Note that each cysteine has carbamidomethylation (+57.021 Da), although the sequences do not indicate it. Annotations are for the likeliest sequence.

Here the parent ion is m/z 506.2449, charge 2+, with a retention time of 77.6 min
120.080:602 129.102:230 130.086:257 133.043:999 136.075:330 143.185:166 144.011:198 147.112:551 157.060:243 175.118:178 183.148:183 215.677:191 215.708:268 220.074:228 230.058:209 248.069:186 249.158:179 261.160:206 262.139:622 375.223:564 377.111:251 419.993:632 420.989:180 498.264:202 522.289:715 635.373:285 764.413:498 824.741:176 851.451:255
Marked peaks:
mz,ion
147.112,y1
262.139,y2
375.223,y3
522.289,y4
635.373,y5
764.413,y6
851.451,y7
248.069,b2
377.111,b3
129.102,y1-18
130.086,y1-17
230.058,b2-18
133.043,a1
220.074,a2
261.160,internal-LF
120.080,Imm-F
Rank 1: CSELFLN(+0.98)K (99%)
Calculated mass: 1010.4743 Da; Intensity explained: 68%; Backbone bonds with an ion: 7 of 7; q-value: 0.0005; From protein: Apolipophorin (2, A0A2B4RUI0); Taxon: Stylophora pistillata; Residues whose order the peaks leave open: none

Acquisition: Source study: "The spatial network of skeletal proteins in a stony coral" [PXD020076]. The sample was sourced from Stylophora pistillata. Sample details: material: skeleton (cleaned skeletal powder); treatment: BS3 cross-linking; extract: EDTA-soluble skeletal organic matrix. The digestion used trypsin. Which instrument? Q Exactive HF.